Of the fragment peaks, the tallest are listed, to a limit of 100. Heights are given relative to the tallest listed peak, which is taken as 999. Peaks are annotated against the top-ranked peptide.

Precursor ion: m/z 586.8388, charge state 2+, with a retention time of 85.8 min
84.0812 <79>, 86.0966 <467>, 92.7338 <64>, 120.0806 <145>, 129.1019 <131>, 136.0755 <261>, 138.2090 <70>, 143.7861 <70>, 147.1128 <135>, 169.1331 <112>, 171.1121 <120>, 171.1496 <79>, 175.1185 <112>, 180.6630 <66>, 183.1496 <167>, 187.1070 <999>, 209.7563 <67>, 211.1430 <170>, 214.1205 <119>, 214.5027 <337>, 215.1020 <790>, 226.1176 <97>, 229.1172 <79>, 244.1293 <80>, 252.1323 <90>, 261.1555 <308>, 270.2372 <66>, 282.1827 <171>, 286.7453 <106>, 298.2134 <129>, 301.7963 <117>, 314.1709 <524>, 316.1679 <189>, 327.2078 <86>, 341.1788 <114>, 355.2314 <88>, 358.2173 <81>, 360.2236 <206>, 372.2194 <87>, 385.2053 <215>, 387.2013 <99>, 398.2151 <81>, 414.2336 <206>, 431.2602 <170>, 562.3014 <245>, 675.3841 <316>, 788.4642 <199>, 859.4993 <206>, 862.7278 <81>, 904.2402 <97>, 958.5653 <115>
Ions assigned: 147.1128: y1 +K | 261.1555: y2 +N | 360.2236: y3 +V | 431.2602: y4 +A | 562.3014: y5 +M | 675.3841: y6 +I | 788.4642: y7 +I | 859.4993: y8 +A | 958.5653: y9 +V | 215.1020: b2 +DV | 314.1709: b3 +V | 385.2053: b4 +A | 129.1019: y1-H2O | 244.1293: y2-NH3 | 414.2336: y4-NH3 | 187.1070: a2 | 171.1121: int VA | 298.2134: int AII | 316.1679: int IMA | 358.2173: int IIM | 84.0812: imm K-NH3 | 86.0966: imm L/I
Top hit: DVVAIIMAVNK
P(correct): 0.99
PTMs: none
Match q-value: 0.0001
Precursor neutral mass: 1171.663 Da

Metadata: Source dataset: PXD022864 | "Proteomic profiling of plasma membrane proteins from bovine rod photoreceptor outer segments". The study's record names Bos taurus and Mus musculus. The proteins had been digested by trypsin. Acquisition: HCD on Q Exactive HF.